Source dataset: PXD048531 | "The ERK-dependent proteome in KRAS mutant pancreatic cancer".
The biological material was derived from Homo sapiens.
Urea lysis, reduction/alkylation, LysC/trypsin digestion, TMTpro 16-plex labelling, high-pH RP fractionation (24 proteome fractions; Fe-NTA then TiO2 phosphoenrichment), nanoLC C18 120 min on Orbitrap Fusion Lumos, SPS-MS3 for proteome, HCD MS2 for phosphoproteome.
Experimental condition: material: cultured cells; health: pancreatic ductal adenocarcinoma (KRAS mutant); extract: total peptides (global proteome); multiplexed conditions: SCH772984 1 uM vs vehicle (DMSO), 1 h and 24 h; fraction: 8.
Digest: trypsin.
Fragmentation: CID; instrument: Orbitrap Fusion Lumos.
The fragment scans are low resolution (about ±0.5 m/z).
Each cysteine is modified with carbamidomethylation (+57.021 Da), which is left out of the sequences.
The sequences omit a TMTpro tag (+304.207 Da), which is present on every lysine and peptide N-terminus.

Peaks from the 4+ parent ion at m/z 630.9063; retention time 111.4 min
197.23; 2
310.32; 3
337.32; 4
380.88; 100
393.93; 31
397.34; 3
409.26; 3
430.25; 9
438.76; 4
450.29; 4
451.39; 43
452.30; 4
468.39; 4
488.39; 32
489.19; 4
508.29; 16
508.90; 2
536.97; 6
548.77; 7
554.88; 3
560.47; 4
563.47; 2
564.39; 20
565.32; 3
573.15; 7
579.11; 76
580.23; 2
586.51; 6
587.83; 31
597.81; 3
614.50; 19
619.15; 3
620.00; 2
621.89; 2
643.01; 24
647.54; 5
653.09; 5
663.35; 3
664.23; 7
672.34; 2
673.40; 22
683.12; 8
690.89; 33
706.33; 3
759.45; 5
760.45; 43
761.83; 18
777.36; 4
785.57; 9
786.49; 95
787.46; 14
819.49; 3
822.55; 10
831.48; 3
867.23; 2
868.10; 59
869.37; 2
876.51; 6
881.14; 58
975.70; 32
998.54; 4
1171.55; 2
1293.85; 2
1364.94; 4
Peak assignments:
451.39	y1+
564.39	y2+
663.35	y3+
760.45	y4+
380.88	y4++
430.25	y5++
579.11	y8++
614.50	y9++
761.83	y12++
819.49	y13++
868.10	y14++
560.47	b3+
673.40	b4+
786.49	b5+
393.93	b5++
998.54	b7+
597.81	b9++
1293.85	b10+
647.54	b10++
1364.94	b11+
683.12	b11++
831.48	b14++
881.14	b15++
822.55	b14-H2O++
452.30	y1+ isotope
565.32	y2+ isotope
787.46	b5+ isotope
Likeliest peptide: LAAIIPDPVVAPSIVPVLK - secure, 99%
Modified residues: only the fixed ones
Calculated monoisotopic mass: 2519.5952 Da
Precursor mass error: +0.4 ppm
Bonds covered: 13 of 18
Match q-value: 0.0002
Protein match: Cleavage stimulation factor subunit 3 (CSTF3, Q12996)
Protein positions: 554-572
Observed mass: 2519.596 Da
Order not shown by the fragments: L1-A3, P8-V9, P12-I14